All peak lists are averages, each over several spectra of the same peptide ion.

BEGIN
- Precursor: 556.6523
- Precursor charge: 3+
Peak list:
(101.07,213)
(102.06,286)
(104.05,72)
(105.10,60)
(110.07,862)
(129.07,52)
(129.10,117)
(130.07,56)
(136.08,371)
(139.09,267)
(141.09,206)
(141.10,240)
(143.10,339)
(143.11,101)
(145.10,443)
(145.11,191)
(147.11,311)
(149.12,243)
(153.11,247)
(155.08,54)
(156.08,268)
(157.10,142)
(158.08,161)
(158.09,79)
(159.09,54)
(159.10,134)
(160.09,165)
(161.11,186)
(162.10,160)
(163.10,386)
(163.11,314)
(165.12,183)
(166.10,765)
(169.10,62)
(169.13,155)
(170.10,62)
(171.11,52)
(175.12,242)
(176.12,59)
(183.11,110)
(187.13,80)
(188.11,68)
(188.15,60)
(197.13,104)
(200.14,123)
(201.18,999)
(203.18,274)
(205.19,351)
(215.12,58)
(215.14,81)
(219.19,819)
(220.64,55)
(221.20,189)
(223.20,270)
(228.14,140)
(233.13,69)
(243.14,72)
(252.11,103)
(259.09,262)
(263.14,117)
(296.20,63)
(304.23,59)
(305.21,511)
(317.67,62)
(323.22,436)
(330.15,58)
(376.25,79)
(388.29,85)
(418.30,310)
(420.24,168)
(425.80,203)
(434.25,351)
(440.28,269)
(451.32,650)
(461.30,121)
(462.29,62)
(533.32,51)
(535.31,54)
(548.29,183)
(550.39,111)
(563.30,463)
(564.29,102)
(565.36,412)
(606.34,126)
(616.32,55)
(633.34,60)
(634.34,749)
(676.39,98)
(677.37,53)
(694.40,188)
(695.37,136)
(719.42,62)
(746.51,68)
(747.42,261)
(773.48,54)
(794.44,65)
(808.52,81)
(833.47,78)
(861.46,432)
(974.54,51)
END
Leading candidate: (itraq8)-EEALNLENK(itraq8) (prob. 99%)
Chemical formula: C58[13C]14H122N18[15N]2O24 | Theoretical neutral mass: 1666.9351 Da | Cleavages seen: 8 of 8
Ions assigned: 102.06 is Imm-E, 305.21 is intact tag, 434.25 is b1, 451.32 is y1, 535.31 is a2, 563.30 is b2, 564.29 is b2 13C, 565.36 is y2, 606.34 is a3, 616.32 is b3-18, 634.34 is b3, 676.39 is y3-18, 677.37 is y3-17, 694.40 is y3, 719.42 is a4, 747.42 is b4, 833.47 is a5, 861.46 is b5, 974.54 is b6

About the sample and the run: The sample is from Escherichia coli. Fragment ions were generated by HCD.